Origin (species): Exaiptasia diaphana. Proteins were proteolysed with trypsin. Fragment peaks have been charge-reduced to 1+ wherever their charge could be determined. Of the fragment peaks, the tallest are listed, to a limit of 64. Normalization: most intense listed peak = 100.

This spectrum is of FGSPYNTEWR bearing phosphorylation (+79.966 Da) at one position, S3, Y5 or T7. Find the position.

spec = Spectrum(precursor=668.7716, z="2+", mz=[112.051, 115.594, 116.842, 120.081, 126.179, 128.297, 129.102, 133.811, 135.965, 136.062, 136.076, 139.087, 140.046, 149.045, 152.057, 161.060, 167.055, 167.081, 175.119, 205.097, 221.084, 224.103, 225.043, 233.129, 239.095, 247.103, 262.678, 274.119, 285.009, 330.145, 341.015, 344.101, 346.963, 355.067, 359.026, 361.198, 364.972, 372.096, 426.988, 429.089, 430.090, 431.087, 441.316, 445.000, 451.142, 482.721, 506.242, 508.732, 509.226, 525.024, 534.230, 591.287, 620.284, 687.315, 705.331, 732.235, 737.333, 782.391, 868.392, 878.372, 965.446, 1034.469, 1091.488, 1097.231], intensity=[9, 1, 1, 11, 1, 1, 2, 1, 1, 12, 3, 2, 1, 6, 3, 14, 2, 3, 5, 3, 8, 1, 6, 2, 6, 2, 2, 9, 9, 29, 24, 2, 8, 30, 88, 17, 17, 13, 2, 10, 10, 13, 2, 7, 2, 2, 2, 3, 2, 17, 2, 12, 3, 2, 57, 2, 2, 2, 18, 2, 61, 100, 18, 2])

S3 is the site: FGS(+79.97)PYNTEWR. The modification must be on S3, not on Y5, to fit b3 at 372.096, y6 at 868.392 and y7 at 965.446. The site that agrees with y5 at 705.331, y6 at 868.392 and y7 at 965.446 is S3 and not T7.

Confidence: 0.99
Fragment matches:
120.081  F immonium
136.076  Y immonium
175.119  y1
205.097  b2
274.119  b3-H3PO4
344.101  a3
361.198  y2
372.096  b3
451.142  b4-H2O
534.230  b5-H3PO4
591.287  y4
687.315  y5-H2O
705.331  y5
868.392  y6
878.372  b8-H3PO4
965.446  y7
1034.469  y8-H3PO4
1091.488  y9-H3PO4